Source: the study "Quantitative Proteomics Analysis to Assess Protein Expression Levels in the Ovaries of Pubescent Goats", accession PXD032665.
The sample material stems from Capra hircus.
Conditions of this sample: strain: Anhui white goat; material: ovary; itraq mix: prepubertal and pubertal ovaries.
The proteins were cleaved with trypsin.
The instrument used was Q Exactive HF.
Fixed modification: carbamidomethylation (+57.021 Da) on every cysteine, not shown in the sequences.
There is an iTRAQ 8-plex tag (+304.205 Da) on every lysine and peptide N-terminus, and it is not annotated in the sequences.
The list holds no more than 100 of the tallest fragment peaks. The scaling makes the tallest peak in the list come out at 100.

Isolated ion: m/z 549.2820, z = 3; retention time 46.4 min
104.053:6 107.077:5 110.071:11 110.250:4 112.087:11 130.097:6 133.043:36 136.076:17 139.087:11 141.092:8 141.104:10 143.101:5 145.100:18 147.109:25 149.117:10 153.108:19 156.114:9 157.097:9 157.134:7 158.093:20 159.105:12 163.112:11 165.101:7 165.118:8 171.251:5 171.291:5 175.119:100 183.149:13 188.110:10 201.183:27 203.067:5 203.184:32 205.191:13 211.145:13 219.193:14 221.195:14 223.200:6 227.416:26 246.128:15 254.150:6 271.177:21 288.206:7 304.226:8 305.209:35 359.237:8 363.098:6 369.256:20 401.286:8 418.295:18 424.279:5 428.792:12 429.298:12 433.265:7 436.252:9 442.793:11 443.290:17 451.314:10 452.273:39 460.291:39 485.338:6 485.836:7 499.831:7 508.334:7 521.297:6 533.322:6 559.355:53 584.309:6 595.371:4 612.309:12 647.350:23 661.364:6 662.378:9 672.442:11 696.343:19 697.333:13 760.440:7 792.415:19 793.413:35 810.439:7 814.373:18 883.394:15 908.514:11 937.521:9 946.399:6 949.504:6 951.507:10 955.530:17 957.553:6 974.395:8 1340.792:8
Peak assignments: 175.119: y1 +R; 288.206: y2 +L; 359.237: y3 +A; 460.291: y4 +T; 559.355: y5 +V; 672.442: y6 +I; 452.273: b1 +F; 612.309: b2 +C; 814.373: b4 +SD; 974.395: b5 +C; 158.093: y1-17; 271.177: y2-17; 424.279: a1; 584.309: a2; 363.098: CSD internal; 112.087: imm R-17; 133.043: imm C(cam)
Top hit: FCSDCIVTALR 0.99
Calculated mass: 1644.8271 Da; Error: -1.7 ppm; Explained intensity: 32%; Residues the ladder does not order: S3-D4